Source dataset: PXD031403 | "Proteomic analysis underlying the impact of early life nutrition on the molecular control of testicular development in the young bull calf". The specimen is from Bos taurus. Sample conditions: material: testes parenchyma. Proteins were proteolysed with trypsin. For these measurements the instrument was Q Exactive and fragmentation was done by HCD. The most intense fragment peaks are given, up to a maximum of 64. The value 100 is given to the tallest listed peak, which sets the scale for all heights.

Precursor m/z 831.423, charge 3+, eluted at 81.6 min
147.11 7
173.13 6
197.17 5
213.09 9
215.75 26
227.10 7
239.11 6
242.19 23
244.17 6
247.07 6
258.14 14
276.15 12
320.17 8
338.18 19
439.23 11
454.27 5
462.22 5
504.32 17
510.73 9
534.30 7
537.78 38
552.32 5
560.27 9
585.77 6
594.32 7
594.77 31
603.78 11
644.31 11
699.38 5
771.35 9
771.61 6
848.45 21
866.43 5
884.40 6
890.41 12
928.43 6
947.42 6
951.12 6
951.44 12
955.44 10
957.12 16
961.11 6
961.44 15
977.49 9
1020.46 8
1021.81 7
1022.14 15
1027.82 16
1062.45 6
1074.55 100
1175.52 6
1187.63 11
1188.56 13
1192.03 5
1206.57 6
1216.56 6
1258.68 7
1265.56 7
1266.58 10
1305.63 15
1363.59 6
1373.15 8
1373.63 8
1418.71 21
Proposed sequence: MDYPRQTQVSVLPEGGETPLFK, probability 90%
Modified residues: none
Explained intensity: 47%
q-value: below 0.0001
Species: Bos taurus
Observed mass: 2491.247 Da
Stretches of unproven order: M1-D2, Y3-Q8, G15-T18, P19-F21
Ion assignments:
147.11 7 y1
173.13 6 ?
197.17 5 ?
213.09 9 ?
215.75 26 ?
227.10 7 internal PE
239.11 6 ?
242.19 23 ?
244.17 6 ?
247.07 6 b2
258.14 14 ?
276.15 12 ?
320.17 8 ?
338.18 19 ?
439.23 11 ?
454.27 5 ?
462.22 5 ?
504.32 17 y4
510.73 9 b8²⁺
534.30 7 ?
537.78 38 y10²⁺
552.32 5 ?
560.27 9 b9²⁺
585.77 6 ?
594.32 7 y11²⁺
594.77 31 b10-H2O²⁺
603.78 11 b10²⁺
644.31 11 b11-H2O²⁺
699.38 5 ?
771.35 9 ?
771.61 6 ?
848.45 21 y8
866.43 5 ?
884.40 6 ?
890.41 12 ?
928.43 6 ?
947.42 6 ?
951.12 6 ?
951.44 12 ?
955.44 10 ?
957.12 16 ?
961.11 6 ?
961.44 15 ?
977.49 9 y9
1020.46 8 b8
1021.81 7 ?
1022.14 15 ?
1027.82 16 ?
1062.45 6 ?
1074.55 100 y10
1175.52 6 ?
1187.63 11 y11
1188.56 13 b10-H2O
1192.03 5 ?
1206.57 6 b10
1216.56 6 ?
1258.68 7 ?
1265.56 7 ?
1266.58 10 ?
1305.63 15 b11
1363.59 6 ?
1373.15 8 ?
1373.63 8 ?
1418.71 21 b12